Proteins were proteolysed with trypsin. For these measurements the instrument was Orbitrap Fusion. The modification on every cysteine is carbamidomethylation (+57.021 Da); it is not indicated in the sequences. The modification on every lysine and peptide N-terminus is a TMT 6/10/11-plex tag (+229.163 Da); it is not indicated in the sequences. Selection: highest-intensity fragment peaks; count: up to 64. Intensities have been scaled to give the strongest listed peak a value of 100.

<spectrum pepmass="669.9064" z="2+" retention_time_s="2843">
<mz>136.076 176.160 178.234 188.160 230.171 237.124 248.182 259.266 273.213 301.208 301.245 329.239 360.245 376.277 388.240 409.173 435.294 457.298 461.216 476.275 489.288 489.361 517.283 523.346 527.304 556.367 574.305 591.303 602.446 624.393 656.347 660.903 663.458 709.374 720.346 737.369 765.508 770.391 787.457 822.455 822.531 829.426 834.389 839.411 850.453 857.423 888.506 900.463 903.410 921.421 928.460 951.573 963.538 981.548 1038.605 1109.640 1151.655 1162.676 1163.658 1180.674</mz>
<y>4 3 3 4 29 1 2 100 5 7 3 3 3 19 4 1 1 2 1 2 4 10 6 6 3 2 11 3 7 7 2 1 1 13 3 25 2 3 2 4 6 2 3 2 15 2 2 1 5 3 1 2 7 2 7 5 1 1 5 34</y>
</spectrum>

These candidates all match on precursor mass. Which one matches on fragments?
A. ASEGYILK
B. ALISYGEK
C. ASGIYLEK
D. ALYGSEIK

Option A, ASEGYILK. Totals of matched b and y ions: 14 for A, 4 for B, 6 for C and 6 for D.

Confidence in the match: confident, 99%
Fragment assignments: {"y1": 376.277, "y2": 489.361, "y3": 602.446, "y4": 765.508, "y5": 822.531, "y6": 951.573, "y7": 1038.605, "b1": 301.208, "b2": 388.240, "b3": 517.283, "b4": 574.305, "b5": 737.369, "b6": 850.453, "b7": 963.538, "a1": 273.213, "a2": 360.245, "a3": 489.288, "a5": 709.374, "a6": 822.455, "p-H2O²⁺": 660.903, "imm. Y": 136.076, "tag ion": 230.171}
Further peaks fit a co-eluting peptide: VM(ox)DENSAQTYTFK, charge 3, m/z 670.01; its peaks: b2 476.275, y2 523.346, b3 591.303, y3 624.393, b4 720.346, y4 787.457, b5 834.389, y5 888.506, b6 921.421